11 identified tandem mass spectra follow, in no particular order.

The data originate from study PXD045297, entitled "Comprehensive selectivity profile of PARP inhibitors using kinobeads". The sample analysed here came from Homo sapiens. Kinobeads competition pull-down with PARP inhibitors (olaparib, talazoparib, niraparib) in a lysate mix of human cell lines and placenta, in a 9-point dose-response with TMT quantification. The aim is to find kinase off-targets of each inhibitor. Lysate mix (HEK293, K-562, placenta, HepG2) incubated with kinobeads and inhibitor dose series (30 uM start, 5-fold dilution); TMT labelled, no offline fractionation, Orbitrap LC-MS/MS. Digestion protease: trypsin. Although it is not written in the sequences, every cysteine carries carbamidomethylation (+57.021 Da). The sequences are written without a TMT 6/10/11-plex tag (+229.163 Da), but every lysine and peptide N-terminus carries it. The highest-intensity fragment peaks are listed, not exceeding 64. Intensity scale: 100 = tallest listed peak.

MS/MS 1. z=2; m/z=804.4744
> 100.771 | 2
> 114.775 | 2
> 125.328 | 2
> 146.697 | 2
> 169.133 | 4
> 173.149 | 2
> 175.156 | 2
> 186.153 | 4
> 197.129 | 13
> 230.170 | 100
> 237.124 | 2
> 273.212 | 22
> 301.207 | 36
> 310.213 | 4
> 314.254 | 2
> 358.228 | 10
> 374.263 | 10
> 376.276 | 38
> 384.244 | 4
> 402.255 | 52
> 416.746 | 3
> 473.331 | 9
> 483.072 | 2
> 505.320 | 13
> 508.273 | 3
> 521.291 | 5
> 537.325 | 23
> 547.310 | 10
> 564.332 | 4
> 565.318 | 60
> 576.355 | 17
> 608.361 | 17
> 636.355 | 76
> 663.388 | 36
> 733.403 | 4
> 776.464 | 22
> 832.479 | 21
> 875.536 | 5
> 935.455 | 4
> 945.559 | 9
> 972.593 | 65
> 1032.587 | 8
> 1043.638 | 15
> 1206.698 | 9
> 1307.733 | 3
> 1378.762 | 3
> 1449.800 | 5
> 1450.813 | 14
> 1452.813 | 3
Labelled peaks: 376.276 is y1, 505.320 is y2, 576.355 is y3, 663.388 is y4, 776.464 is y5, 875.536 is y6, 972.593 is y7, 1043.638 is y8, 1206.698 is y9, 1307.733 is y10, 301.207 is b1, 402.255 is b2, 565.318 is b3, 636.355 is b4, 733.403 is b5, 832.479 is b6, 945.559 is b7, 1032.587 is b8, 384.244 is b2-18, 547.310 is b3-18, 273.212 is a1, 374.263 is a2, 537.325 is a3, 608.361 is a4, 169.133 is PV-28 internal, 197.129 is PV internal, 310.213 is PVI internal, 230.170 is tag ion
Interpretation: ATYAPVISAEK - very strong

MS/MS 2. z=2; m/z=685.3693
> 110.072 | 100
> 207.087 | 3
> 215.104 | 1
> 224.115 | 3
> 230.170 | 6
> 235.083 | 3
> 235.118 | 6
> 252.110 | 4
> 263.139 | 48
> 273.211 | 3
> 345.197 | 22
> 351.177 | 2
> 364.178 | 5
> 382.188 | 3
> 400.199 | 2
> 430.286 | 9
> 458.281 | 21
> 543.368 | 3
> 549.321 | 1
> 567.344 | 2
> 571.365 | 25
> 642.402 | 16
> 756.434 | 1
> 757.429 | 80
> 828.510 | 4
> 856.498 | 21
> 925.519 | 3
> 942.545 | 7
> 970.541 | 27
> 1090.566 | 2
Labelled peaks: 263.139 is y2, 400.199 is y3, 345.197 is b1, 458.281 is b2, 571.365 is b3, 642.402 is b4, 757.429 is b5, 856.498 is b6, 970.541 is b7, 382.188 is y3-18, 1090.566 is b8-17, 430.286 is a2, 543.368 is a3, 942.545 is a7, 215.104 is DV internal, 224.115 is NH-28 internal, 235.118 is HP internal, 252.110 is NH internal, 351.177 is VNH internal, 110.072 is H immonium, 230.170 is tag ion
Interpretation: DILADVNHPF - very strong
From protein: Ribosomal protein S6 kinase alpha-1 (RPS6KA1, Q15418)

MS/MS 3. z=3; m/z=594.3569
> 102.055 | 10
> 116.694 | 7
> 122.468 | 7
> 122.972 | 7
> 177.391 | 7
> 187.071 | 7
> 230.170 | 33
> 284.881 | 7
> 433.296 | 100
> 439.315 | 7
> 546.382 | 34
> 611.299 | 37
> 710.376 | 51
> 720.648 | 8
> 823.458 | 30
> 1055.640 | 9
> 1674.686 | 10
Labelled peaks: 433.296 is y2, 546.382 is y3, 611.299 is b3, 710.376 is b4, 823.458 is b5, 187.071 is GE internal, 102.055 is E immonium, 230.170 is tag ion
Interpretation: HEDVILGELLGK - strong
From protein: Tyrosine-protein kinase Fer (FER, P16591)

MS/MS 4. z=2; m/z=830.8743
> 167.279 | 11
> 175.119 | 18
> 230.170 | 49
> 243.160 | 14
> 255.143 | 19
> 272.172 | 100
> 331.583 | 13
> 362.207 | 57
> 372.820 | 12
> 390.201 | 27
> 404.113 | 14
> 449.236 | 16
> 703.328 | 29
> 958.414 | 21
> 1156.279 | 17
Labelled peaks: 175.119 is y1, 272.172 is y2, 958.414 is y8, 390.201 is b1, 703.328 is b4, 255.143 is y2-17, 362.207 is a1, 449.236 is a2, 230.170 is tag ion
Interpretation: CSPEGCWGPEPR - strong
From protein: Epidermal growth factor receptor (EGFR, P00533)

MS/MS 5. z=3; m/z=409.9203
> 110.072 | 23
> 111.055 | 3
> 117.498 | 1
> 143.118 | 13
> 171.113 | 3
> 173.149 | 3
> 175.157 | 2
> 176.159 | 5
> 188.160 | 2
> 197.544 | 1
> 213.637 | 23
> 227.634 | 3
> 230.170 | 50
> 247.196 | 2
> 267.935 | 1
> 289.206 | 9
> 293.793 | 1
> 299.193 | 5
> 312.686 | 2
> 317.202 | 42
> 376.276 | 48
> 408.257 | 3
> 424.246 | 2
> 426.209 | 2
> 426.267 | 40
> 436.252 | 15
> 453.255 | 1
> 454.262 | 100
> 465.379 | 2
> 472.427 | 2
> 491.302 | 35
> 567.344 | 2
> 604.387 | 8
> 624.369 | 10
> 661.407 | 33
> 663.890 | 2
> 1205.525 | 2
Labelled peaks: 376.276 is y1, 491.302 is y2, 604.387 is y3, 661.407 is y4, 317.202 is b1, 454.262 is b2, 227.634 is b2^2+, 567.344 is b3, 624.369 is b4, 312.686 is b4^2+, 436.252 is b2-18, 289.206 is a1, 426.267 is a2, 143.118 is IG-28 internal, 171.113 is IG internal, 110.072 is H immonium, 230.170 is tag ion
Interpretation: SHIGIDK - very strong
From protein: Retinal dehydrogenase 2 (ALDH1A2, O94788)

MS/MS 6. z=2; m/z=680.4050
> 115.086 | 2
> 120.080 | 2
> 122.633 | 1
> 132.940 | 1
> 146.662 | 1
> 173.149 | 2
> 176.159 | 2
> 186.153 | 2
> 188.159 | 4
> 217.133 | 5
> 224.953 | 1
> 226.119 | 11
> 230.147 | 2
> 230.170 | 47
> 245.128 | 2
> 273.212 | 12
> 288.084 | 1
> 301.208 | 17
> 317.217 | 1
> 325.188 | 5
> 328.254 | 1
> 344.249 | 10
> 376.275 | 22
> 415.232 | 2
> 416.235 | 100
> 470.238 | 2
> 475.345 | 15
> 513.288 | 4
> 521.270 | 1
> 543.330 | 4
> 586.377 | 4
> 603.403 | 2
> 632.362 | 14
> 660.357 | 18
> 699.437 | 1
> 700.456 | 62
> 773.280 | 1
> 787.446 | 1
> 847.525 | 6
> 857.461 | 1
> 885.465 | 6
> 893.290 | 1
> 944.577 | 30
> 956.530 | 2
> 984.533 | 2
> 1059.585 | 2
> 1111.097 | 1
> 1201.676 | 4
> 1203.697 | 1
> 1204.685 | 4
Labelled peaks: 376.275 is y1, 475.345 is y2, 603.403 is y3, 700.456 is y4, 847.525 is y5, 944.577 is y6, 301.208 is b1, 416.235 is b2, 513.288 is b3, 660.357 is b4, 885.465 is b6, 984.533 is b7, 586.377 is y3-17, 273.212 is a1, 632.362 is a4, 217.133 is PF-28 internal, 226.119 is PQ internal, 245.128 is PF internal, 325.188 is PQV internal, 470.238 is PFPQ internal, 120.080 is F immonium, 230.170 is tag ion
Interpretation: ADPFPQVK - very strong

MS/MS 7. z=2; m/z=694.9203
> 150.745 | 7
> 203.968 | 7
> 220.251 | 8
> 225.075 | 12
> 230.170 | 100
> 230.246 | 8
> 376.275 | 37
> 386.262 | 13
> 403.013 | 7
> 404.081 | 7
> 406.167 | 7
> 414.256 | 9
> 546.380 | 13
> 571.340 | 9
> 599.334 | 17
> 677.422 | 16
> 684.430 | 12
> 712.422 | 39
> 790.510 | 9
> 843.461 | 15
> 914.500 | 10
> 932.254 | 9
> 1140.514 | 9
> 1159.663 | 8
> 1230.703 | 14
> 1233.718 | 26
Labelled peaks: 376.275 is y1, 546.380 is y3, 677.422 is y4, 790.510 is y5, 414.256 is b2, 599.334 is b4, 712.422 is b5, 843.461 is b6, 914.500 is b7, 386.262 is a2, 571.340 is a4, 684.430 is a5, 230.170 is tag ion
Interpretation: PSGQIMAVK - very strong

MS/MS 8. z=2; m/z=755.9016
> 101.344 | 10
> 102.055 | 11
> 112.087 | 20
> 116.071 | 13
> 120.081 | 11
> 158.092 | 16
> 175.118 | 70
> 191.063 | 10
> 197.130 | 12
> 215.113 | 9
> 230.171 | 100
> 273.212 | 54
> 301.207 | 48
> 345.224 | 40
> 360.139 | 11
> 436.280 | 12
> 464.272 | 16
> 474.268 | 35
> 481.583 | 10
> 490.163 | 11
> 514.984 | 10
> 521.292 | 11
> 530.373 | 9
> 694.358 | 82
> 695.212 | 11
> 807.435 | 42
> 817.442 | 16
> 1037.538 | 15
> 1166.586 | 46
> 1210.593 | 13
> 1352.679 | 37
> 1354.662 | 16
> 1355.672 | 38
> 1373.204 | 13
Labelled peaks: 175.118 is y1, 345.224 is y3, 474.268 is y4, 817.442 is y7, 1210.593 is y10, 301.207 is b1, 464.272 is b2, 694.358 is b4, 807.435 is b5, 1037.538 is b7, 1166.586 is b8, 158.092 is y1-17, 215.113 is y2-17, 273.212 is a1, 436.280 is a2, 360.139 is TEE internal, 102.055 is E immonium, 112.087 is R-17 immonium, 230.171 is tag ion
Interpretation: AYTELTEELGR - very strong
From protein: TANK-binding kinase 1-binding protein 1 (TBKBP1, A7MCY6)

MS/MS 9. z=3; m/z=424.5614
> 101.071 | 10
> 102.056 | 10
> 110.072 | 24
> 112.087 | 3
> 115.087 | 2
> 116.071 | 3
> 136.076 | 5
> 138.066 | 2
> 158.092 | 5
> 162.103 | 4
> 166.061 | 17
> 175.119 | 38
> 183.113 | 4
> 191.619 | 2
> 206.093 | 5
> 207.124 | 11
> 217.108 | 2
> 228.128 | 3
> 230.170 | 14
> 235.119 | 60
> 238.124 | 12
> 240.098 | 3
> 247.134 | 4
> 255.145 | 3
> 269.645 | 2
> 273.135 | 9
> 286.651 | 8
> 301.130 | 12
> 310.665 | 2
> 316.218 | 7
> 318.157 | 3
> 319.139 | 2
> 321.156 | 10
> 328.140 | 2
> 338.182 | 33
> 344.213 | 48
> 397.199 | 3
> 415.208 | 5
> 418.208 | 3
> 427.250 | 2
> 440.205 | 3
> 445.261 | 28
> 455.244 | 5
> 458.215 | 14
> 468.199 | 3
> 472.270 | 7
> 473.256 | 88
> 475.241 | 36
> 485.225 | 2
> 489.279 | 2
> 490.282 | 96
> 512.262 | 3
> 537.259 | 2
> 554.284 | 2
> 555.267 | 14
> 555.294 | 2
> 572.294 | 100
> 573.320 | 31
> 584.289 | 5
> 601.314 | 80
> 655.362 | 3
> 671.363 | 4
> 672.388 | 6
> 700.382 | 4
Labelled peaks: 175.119 is y1, 338.182 is y2, 475.241 is y3, 238.124 is y3^2+, 572.294 is y4, 286.651 is y4^2+, 671.363 is y5, 344.213 is b1, 473.256 is b2, 601.314 is b3, 700.382 is b4, 158.092 is y1-17, 321.156 is y2-17, 458.215 is y3-17, 554.284 is y4-18, 555.267 is y4-17, 455.244 is b2-18, 584.289 is b3-17, 316.218 is a1, 445.261 is a2, 573.320 is a3, 672.388 is a4, 207.124 is PH-28 internal, 235.119 is PH internal, 273.135 is HY-28 internal, 301.130 is HY internal, 101.071 is Q immonium, 102.056 is E immonium, 110.072 is H immonium, 112.087 is R-17 immonium, 136.076 is Y immonium, 230.170 is tag ion
Interpretation: NEQVPHYR - very strong
From protein: Casein kinase II subunit beta (CSNK2B, P67870)

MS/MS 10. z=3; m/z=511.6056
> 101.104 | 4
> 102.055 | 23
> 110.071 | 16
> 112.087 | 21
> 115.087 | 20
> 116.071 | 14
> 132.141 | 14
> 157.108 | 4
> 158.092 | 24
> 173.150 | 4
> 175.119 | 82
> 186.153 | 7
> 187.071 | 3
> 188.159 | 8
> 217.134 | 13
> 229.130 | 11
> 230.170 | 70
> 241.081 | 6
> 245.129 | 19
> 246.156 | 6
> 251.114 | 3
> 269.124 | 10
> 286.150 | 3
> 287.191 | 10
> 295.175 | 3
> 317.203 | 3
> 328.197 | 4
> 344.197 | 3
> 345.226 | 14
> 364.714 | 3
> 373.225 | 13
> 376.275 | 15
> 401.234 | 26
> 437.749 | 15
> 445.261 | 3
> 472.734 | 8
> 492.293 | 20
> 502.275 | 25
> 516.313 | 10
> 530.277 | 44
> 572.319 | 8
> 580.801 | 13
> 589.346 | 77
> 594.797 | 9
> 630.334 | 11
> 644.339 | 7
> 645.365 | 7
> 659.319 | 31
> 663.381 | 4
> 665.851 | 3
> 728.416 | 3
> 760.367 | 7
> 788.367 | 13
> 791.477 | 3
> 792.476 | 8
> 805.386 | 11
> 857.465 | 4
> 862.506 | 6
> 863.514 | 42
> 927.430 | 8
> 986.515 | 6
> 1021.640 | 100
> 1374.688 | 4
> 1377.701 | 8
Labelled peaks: 175.119 is y1, 246.156 is y2, 345.226 is y3, 492.293 is y4, 589.346 is y5, 295.175 is y5^2+, 373.225 is y6^2+, 437.749 is y7^2+, 502.275 is y8^2+, 287.191 is b1, 401.234 is b3, 530.277 is b4, 659.319 is b5, 788.367 is b6, 472.734 is b7^2+, 594.797 is b9^2+, 157.108 is y1-18, 158.092 is y1-17, 229.130 is y2-17, 328.197 is y3-17, 572.319 is y5-17, 728.416 is y6-17, 364.714 is y6-17^2+, 857.465 is y7-17, 986.515 is y8-17, 927.430 is b7-17, 760.367 is a6, 187.071 is GQ(+0.98) internal, 217.134 is PF-28 internal, 245.129 is PF internal, 286.150 is ER internal, 344.197 is PFV internal, 102.055 is E immonium, 112.087 is R-17 immonium, 230.170 is tag ion
Interpretation: GGGQ(+0.98)EERPFVAR - very strong
From protein: Ketosamine-3-kinase (FN3KRP, Q9HA64)

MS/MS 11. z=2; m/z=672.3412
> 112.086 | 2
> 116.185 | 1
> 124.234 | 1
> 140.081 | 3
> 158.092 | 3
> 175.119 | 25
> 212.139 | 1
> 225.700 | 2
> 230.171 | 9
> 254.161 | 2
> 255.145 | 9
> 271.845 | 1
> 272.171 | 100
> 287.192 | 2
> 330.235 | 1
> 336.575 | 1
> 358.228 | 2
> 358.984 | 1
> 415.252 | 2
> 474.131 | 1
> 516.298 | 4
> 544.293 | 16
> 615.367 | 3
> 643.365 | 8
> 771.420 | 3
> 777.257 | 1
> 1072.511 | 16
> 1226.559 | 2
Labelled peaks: 175.119 is y1, 272.171 is y2, 287.192 is b1, 358.228 is b2, 415.252 is b3, 544.293 is b4, 643.365 is b5, 771.420 is b6, 1072.511 is b9, 158.092 is y1-17, 254.161 is y2-18, 255.145 is y2-17, 330.235 is a2, 516.298 is a4, 615.367 is a5, 112.086 is R-17 immonium, 230.171 is tag ion
Interpretation: GAGEVQEGDPR - very strong
From protein: Membrane-associated tyrosine- and threonine-specific cdc2-inhibitory kinase (PKMYT1, Q99640)